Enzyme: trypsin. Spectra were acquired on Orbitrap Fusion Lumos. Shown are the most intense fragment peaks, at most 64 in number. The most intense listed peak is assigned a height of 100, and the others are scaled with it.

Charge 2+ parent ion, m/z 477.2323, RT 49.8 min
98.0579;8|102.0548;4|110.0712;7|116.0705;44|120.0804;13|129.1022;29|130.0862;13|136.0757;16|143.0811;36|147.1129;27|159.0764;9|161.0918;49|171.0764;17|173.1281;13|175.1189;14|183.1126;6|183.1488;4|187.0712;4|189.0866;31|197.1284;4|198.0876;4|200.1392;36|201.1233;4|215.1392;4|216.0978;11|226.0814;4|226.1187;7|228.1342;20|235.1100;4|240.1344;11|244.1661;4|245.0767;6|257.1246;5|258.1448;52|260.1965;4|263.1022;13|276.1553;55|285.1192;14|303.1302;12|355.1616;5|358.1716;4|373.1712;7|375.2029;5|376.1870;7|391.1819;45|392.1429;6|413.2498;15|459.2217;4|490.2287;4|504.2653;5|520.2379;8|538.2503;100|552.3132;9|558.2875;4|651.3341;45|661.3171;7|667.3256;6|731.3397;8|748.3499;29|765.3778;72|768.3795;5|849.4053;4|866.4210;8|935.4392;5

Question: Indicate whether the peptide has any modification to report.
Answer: None to report.

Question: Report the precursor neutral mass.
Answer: Neutral mass = 2 × (m/z − 1.00728) = 952.450 Da.

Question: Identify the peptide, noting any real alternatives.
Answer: STNIFDEK
Chance of being right: 0.99

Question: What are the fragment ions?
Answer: 538.25 [y4]; 765.38 [y6]; 276.16 [y2]; 258.14 [y2-H2O]; 161.09 [a2]; 391.18 [y3]; 651.33 [y5]; 200.14 [int NI-CO]; 189.09 [b2]; 129.10 [y1-H2O]; 748.35 [y6-NH3]; 147.11 [y1]; 228.13 [int NI]; 171.08 [b2-H2O]; 285.12 [b3-H2O]; 130.09 [y1-NH3]; 263.10 [int FD]; 120.08 [immonium F]; 303.13 [b3]; 216.10 [int TN]; 520.24 [y4-H2O]; 866.42 [y7]; 373.17 [y3-H2O]; 376.19 [int IFD]; 392.14 [int FDE]; 245.08 [int DE]; 375.20 [int NIF]; 490.23 [int NIFD]; 849.41 [y7-NH3]; 198.09 [int TN-H2O]; 102.05 [immonium E]